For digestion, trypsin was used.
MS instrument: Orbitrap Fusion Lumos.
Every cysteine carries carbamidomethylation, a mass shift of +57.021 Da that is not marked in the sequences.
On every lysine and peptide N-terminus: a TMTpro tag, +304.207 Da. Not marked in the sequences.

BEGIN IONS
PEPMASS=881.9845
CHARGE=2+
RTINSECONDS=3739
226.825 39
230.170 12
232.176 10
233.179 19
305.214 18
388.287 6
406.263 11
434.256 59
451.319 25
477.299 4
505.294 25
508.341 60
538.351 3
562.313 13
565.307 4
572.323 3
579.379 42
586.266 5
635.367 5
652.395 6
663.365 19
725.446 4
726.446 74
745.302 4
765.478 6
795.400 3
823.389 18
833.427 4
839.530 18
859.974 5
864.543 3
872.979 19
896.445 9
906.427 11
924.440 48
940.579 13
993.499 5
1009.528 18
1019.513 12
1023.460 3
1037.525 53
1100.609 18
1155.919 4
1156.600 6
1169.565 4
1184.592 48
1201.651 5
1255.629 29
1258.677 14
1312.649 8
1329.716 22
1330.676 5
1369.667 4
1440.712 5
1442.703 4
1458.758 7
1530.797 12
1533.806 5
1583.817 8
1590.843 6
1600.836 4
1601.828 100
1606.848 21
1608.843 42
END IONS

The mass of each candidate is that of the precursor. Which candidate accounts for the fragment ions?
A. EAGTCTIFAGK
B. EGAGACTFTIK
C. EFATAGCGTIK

A = EAGTCTIFAGK. Matches (b and y ions) = 20 for A, 6 for B and 4 for C.

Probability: 99%
Fragment matches: tag ion (305.21); a1 (406.26); b1 (434.26); y1 (451.32); a2 (477.30); b2 (505.29); y2 (508.34); b3 (562.31); y3 (579.38); a4 (635.37); b4 (663.37); y4 (726.45); a5 (795.40); b5 (823.39); y5 (839.53); precursor-H2O 2+ (872.98); a6 (896.45); b6-H2O (906.43); b6 (924.44); y6 (940.58); a7 (1009.53); b7-H2O (1019.51); b7 (1037.53); y7 (1100.61); a8 (1156.60); b8 (1184.59); y8 (1201.65); b9 (1255.63); y9 (1258.68); b10 (1312.65); y10 (1329.72)